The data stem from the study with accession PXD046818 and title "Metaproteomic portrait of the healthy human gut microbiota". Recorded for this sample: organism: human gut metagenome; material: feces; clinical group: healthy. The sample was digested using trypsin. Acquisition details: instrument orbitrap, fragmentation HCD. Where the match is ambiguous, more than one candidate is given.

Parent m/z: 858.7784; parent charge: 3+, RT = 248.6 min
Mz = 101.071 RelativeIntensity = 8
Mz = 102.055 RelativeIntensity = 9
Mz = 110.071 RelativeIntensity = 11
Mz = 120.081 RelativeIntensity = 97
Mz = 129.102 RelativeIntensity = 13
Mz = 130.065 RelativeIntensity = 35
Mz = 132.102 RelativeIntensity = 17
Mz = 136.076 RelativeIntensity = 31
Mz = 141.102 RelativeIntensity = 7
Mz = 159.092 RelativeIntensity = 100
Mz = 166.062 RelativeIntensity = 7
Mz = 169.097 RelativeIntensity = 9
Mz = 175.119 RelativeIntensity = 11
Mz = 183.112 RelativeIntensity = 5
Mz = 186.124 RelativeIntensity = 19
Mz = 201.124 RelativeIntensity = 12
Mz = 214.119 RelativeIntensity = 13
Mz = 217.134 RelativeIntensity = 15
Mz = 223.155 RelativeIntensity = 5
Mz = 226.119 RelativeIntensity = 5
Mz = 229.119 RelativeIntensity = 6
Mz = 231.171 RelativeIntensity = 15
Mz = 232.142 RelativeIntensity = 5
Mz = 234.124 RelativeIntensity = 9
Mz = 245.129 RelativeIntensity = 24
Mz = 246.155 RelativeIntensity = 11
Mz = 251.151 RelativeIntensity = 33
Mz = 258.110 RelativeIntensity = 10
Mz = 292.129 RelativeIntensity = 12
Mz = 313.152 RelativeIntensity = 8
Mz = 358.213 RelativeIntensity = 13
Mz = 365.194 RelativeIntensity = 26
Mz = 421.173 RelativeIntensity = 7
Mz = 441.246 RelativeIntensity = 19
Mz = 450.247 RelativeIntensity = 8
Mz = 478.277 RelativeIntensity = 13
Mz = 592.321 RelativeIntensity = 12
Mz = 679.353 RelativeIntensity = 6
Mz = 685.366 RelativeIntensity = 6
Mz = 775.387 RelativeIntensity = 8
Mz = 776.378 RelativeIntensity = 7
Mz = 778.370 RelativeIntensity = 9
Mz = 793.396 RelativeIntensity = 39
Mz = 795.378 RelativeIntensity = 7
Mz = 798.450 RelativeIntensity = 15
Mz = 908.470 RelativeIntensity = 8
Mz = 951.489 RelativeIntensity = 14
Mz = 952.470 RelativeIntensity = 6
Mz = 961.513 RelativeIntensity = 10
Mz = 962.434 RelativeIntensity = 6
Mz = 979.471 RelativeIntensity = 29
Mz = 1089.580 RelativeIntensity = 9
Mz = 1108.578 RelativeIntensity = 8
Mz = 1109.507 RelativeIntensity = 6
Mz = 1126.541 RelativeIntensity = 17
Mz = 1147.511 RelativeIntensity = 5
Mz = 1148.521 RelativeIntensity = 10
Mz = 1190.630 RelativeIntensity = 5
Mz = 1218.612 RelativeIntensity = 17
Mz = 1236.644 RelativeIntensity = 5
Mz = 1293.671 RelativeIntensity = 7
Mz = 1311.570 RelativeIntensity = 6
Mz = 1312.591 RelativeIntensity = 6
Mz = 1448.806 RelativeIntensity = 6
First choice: LHNLNSNWFPAGSKPFIYQEVI
Probability correct: 0.90
Also possible: none
Modifications: none
Mass error: +2.6 ppm
Fragment assignments: 101.071: Q immonium, 102.055: E immonium, 110.071: H immonium, 120.081: F immonium, 132.102: y1+, 136.076: Y immonium, 141.102: int PA-CO, 159.092: W immonium, 169.097: int PA, 201.124: int EV-CO, 217.134: int FP-CO, 223.155: a2+, 226.119: int PAG, 229.119: int EV, 231.171: y2+, 245.129: int FP, 251.151: b2+, 258.110: int QE, 292.129: int YQ, 313.152: int PAGS, 358.213: int PFI, 365.194: b3+, 421.173: int YQE, 441.246: int PAGSK, 478.277: b4+, 592.321: b5+, 679.353: b6+, 775.387: b7-H2O+, 793.396: b7+, 979.471: b8+, 1109.507: b9-NH3+, 1126.541: b9+